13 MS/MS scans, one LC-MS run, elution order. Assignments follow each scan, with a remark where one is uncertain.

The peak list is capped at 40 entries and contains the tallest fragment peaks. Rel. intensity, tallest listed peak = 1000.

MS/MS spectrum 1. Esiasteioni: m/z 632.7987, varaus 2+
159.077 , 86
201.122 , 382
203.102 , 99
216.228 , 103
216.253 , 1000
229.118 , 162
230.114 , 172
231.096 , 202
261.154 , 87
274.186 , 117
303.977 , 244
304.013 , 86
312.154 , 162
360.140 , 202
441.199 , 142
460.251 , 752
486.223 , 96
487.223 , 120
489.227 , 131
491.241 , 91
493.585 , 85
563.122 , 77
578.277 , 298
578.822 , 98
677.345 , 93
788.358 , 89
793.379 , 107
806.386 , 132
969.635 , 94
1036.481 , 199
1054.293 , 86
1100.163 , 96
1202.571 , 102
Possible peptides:
1. EVTEEVSSKDAA (confidence 90%)
Modifications: none; Error: -0.2 ppm; Matched intensity: 31%; Stretches of unproven order: E1-V2, T3-E4, S8-A12
Labelled peaks:
  491.241 y5
  578.277 y6
  677.345 y7
  806.386 y8
  1036.481 y10
  229.118 b2
  312.154 b3-H2O
  441.199 b4-H2O
  201.122 a2
  360.140 internal-TEE

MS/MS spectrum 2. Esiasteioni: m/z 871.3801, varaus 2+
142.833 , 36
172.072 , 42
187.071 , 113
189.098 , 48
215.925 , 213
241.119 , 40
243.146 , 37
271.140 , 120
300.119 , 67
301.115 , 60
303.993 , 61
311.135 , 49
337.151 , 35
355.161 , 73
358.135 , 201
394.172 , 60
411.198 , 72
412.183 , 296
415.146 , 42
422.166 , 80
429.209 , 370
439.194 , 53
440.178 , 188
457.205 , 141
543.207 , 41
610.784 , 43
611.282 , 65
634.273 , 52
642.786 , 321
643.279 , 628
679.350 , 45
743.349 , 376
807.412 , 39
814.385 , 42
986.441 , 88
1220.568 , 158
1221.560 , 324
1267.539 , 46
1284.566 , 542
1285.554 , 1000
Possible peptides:
1. GENGVP(ox)GEDGAP(ox)GPM(ox)GPR (confidence 15%)
2. GENGVP(ox)GEDGAP(ox)GPMGP(ox)R (confidence 15%)
The doubt is over which residue is modified.
Labelled peaks (first sequence):
  743.349 y7
  814.385 y8
  986.441 y10
  1285.554 y13
  643.279 y13^2
  187.071 b2
  301.115 b3
  358.135 b4
  457.205 b5
  679.350 y7-CH4SO
  807.412 y9-CH4SO
  1221.560 y13-CH4SO
  1267.539 y13-H2O
  611.282 y13-CH4SO^2
  634.273 y13-H2O^2
  439.194 b5-H2O
  440.178 b5-NH3
  429.209 a5
  172.072 internal-NG
  271.140 internal-NGV
  300.119 internal-P(ox)GE
  415.146 internal-P(ox)GED
  543.207 internal-P(ox)GEDGA

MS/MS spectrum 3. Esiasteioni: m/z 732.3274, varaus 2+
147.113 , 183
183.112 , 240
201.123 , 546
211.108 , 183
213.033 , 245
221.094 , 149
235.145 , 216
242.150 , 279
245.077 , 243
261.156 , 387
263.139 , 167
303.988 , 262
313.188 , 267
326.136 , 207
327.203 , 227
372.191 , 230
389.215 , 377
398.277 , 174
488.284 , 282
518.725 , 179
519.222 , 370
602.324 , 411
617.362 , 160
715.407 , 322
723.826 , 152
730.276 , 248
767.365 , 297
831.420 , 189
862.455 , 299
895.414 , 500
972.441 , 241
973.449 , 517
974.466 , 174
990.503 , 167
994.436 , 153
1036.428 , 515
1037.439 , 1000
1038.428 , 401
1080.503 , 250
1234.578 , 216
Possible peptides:
1. YGYGQGAGTLSM(ox)DK (confidence 85%)
Modifications: oxidation on M12; Error: +0.3 ppm; Matched intensity: 15%; Stretches of unproven order: Y1-G2, G4-Q5, G6-A7, G8-D13
Labelled peaks:
  147.113 y1
  767.365 y7
  895.414 y9
  1080.503 y11
  221.094 b2
  831.420 y9-CH4SO
  723.826 precursor-NH3^2

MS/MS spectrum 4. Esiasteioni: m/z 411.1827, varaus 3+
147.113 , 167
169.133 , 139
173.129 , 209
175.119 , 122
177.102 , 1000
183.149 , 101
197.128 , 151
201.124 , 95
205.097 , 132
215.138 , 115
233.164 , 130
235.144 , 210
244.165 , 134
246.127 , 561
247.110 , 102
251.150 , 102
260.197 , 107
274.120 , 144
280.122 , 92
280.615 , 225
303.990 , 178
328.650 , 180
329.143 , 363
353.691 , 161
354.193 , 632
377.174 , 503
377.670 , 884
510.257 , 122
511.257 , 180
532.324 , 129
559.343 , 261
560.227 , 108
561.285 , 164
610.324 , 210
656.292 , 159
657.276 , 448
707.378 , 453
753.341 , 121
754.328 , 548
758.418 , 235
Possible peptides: unidentified

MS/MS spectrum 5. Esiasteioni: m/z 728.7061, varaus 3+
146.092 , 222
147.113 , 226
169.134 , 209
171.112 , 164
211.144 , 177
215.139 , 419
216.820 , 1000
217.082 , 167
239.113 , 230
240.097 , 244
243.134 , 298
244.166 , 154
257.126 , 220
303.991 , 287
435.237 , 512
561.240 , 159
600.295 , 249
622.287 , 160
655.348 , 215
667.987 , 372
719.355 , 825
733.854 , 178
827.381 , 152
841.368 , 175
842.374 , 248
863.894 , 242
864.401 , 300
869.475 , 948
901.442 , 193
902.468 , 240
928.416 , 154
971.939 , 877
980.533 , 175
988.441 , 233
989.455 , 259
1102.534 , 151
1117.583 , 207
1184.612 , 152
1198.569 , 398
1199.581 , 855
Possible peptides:
1. VADGQISTEVSEVPVAN(deam)DKPK (confidence 75%)
Labelled peaks:
  147.113 y1
  244.166 y2
  869.475 y8
  435.237 y8^2
  1184.612 y11
  171.112 b2
  655.348 y6-H2O
  1198.569 b12-H2O

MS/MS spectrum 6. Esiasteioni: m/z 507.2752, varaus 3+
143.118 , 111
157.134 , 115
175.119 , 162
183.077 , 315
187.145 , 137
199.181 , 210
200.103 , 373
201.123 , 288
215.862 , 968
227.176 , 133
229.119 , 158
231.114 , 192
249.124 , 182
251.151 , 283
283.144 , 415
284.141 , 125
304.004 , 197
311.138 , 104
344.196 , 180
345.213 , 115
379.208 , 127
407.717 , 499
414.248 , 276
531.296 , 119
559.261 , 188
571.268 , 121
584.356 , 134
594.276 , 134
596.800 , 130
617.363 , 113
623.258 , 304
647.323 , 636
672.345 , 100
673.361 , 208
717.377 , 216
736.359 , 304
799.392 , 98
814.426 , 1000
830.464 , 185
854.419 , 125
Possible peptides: no reliable match

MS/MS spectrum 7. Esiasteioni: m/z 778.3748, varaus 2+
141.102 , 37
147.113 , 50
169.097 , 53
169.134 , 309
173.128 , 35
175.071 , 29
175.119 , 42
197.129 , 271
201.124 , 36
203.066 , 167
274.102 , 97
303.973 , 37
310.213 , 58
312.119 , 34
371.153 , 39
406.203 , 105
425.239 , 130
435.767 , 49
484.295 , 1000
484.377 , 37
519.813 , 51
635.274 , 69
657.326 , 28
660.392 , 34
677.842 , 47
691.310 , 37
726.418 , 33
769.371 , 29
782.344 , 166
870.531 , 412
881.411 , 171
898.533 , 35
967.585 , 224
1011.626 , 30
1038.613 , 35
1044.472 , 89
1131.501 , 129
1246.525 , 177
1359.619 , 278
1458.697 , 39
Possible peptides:
1. PVLDSYVFNDGSSR (confidence 99%)
Modifications: none; Error: +2.3 ppm; Matched intensity: 48%; Stretches of unproven order: N9-D10, G11-S13
Labelled peaks:
  175.119 y1
  406.203 y4
  635.274 y6
  782.344 y7
  881.411 y8
  1044.472 y9
  1131.501 y10
  1246.525 y11
  1359.619 y12
  1458.697 y13
  197.129 b2
  310.213 b3
  425.239 b4
  657.326 b6-H2O
  169.134 a2
  769.371 precursor-H2O^2
  175.071 internal-SS
  203.066 internal-DS

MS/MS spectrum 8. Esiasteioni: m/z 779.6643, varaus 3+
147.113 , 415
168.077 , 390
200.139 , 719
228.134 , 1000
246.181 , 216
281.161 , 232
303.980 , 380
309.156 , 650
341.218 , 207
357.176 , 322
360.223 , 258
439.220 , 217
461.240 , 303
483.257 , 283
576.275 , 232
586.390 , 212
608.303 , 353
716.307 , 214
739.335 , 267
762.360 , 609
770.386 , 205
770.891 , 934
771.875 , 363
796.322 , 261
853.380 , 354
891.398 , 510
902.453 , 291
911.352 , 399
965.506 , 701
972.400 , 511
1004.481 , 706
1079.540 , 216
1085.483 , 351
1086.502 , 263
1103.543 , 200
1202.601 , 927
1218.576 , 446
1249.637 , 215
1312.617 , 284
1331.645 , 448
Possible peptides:
1. HDDEWIDPTDM(ox)LNYDAASGR (confidence 80%)
2. HDDEWIDP(ox)TDMLNYDAASGR (confidence 5%)
The doubt is over which residue is modified.
Labelled peaks (first sequence):
  461.240 y5
  576.275 y6
  739.335 y7
  853.380 y8
  796.322 b6
  911.352 b7

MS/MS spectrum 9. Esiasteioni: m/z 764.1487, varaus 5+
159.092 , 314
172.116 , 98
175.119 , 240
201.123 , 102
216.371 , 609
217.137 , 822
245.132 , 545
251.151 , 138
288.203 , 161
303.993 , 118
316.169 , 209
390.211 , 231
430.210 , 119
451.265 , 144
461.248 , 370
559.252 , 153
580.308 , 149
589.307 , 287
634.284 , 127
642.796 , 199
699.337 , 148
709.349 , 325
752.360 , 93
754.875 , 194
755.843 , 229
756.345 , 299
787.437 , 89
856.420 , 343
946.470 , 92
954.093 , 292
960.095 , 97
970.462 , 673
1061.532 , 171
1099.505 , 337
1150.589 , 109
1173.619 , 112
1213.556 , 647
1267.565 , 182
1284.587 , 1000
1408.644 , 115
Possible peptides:
1. LHGLGPEDEGVYHC(cam)APSAWVQHADYSWYQAGSAR selected as M+2 (confidence 60%)
Labelled peaks:
  175.119 y1
  390.211 y4
  461.248 y5
  589.307 y6
  756.345 y13^2
  251.151 b2
  159.092 imm. W

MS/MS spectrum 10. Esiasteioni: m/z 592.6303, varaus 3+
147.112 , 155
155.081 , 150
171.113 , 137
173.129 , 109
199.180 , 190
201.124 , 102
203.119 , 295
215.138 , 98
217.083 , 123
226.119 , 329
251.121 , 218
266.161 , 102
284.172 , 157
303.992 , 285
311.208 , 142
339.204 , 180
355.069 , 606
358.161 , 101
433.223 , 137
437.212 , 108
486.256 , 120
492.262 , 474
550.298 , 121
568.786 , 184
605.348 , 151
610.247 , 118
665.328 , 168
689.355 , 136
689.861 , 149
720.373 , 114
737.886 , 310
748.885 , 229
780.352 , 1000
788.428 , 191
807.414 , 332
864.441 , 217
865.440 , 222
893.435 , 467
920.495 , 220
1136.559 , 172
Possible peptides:
1. FMDELFKPQELYSK selected as M+1 (confidence 30%)
Labelled peaks:
  147.112 y1
  864.441 y7
  748.885 y12^2
  1136.559 b9
  568.786 b9^2
  893.435 b7-H2O
  251.121 a2
  865.440 y7 M+1

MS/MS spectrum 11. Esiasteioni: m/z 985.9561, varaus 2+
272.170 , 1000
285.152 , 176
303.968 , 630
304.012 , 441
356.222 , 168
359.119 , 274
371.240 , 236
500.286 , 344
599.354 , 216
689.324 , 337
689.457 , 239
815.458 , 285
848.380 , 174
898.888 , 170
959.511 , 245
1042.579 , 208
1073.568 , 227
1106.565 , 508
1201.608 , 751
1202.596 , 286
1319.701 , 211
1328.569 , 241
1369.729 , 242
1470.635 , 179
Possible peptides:
1. NDEYENVFNM(ox)VVEVPR selected as M+1 (confidence 99%)
Modifications: oxidation on M10; Matched intensity: 44%; Stretches of unproven order: N1-E3, Y4-E5, N6-V7, N9-V11, P15-R16
Labelled peaks:
  272.170 y2
  371.240 y3
  500.286 y4
  599.354 y5
  959.511 y8
  1106.565 y9
  1319.701 y11
  359.119 b3
  1470.635 b12
  1042.579 y9-CH4SO

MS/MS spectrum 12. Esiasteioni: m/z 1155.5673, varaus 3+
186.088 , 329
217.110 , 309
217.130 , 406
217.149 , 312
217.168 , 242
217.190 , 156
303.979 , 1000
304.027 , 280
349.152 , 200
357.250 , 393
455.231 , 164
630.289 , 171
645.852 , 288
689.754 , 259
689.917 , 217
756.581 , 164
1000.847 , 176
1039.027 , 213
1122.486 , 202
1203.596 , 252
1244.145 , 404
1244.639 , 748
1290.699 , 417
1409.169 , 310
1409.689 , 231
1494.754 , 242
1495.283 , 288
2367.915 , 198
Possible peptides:
1. GQYQGLSQDPNSLSN(deam)LDQDLPNNMIHQVPIK (confidence 55%)
2. GQYQGLSQDPNSLSNLDQ(deam)DLPNNMIHQVPIK (confidence 20%)
The doubt is over which residue is modified.
Labelled peaks (first sequence):
  357.250 y3
  1290.699 y11
  645.852 y11^2
  1039.027 y18^2
  1244.639 y22^2
  1409.689 y25^2
  1494.754 y27^2
  186.088 b2
  349.152 b3
  630.289 b6-NH3

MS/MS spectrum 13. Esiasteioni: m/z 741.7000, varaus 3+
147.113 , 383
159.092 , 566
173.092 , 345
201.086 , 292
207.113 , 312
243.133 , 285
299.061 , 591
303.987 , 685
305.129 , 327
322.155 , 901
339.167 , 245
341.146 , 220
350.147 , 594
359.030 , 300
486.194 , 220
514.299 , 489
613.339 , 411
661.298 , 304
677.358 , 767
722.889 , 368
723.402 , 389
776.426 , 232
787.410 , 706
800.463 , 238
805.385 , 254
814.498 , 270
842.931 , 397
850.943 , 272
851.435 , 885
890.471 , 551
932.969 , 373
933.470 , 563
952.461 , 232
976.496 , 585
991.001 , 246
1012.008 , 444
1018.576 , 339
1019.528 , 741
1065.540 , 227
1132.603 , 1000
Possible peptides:
1. EAASYQEALARLEEEGQ(deam)SLK (confidence 70%)
Labelled peaks:
  147.113 y1
  722.889 y13^2
  787.410 y14^2
  851.435 y15^2
  932.969 y16^2
  976.496 y17^2
  1012.008 y18^2
  201.086 b2
  842.931 y15-NH3^2
  341.146 b4-H2O
  173.092 a2
  933.470 y16^2 M+1

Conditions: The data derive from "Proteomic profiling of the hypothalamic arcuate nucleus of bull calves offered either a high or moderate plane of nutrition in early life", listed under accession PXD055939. The sample under study is from Bos taurus. Experimental condition: material: hypothalamic arcuate nucleus. Proteolytic enzyme: trypsin. The fragmentation method was HCD, and the measurements were made on Q Exactive HF.